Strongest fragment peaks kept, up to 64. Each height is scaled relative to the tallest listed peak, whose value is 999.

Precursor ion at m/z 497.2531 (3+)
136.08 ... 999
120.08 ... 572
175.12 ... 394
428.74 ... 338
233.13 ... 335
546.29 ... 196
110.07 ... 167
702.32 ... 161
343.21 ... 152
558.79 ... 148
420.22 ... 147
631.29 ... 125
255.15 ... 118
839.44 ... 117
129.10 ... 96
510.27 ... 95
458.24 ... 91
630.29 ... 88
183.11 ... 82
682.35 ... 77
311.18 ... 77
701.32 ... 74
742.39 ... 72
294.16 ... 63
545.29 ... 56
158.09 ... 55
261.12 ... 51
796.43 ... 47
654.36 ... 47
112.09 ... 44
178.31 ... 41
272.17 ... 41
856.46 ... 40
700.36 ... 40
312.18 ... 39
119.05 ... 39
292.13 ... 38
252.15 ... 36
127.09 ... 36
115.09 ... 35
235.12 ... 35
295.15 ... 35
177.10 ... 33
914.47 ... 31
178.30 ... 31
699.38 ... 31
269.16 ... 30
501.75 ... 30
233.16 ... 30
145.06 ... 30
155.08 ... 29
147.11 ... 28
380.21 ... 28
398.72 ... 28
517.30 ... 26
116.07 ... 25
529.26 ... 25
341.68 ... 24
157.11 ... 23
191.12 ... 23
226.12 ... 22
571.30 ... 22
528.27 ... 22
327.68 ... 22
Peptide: [-17.0265]-QVYPYPGRPHHR (confidence 0.99)
PTMs: cyclisation to pyroglutamate on the N-terminus
Precursor mass error: +0.0 ppm
Matched intensity: 62%
Backbone bonds with an ion: 7 of 11
Measured neutral mass: 1488.737 Da
Labelled peaks: immonium Y 136.08, y1 175.12, y7++ 428.74, YP-CO internal 233.13, y4 546.29, immonium H 110.07, y9++ 558.79, y7-NH3++ 420.22, y7-NH3 839.44, y8++ 510.27, a2 183.11, PGRPHH internal 682.35, PGR internal 311.18, y6-NH3 742.39, PGRPH internal 545.29, y1-NH3 158.09, YP internal 261.12, immonium R-NH3 112.09, y7 856.46, y2 312.18, PG-CO internal 127.09, PH internal 235.12, y2-NH3 295.15, y8-NH3++ 501.75, PG internal 155.08, y6++ 380.21, y4-NH3 529.26, y1-H2O 157.11, PYPGR internal 571.30
Probably mixed in: SGFAGDDAPR (2+, m/z 496.73): b2 145.06, y2 272.17, b3 292.13, y3 343.21, y4 458.24, y6 630.29, y7 701.32

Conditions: This one is from Scylla paramamosain. Digested with trypsin. These are HCD spectra acquired on Orbitrap Fusion Lumos.